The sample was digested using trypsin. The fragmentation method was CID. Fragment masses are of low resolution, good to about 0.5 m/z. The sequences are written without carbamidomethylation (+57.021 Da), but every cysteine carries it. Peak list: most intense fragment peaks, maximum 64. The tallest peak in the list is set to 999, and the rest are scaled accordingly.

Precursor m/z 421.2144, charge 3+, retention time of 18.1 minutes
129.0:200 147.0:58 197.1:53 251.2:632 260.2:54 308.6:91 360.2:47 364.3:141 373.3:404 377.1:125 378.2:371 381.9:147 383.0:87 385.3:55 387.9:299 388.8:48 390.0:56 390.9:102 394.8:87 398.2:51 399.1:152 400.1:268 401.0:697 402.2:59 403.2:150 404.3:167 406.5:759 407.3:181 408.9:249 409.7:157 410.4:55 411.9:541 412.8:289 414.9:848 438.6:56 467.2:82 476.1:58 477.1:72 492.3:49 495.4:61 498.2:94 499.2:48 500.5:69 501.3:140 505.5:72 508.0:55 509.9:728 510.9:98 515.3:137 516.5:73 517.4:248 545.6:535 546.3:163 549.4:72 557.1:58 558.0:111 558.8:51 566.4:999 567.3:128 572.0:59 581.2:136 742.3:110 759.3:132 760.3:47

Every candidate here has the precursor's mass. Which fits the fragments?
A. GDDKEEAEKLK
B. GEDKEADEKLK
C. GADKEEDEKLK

Answer: C

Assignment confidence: 0.98
Ion assignments:
  129.0 b2
  147.0 y1
  251.2 b5^2
  260.2 y2
  364.3 b7-18^2
  373.3 b7^2
  501.3 b5
  509.9 y8^2
  517.4 y4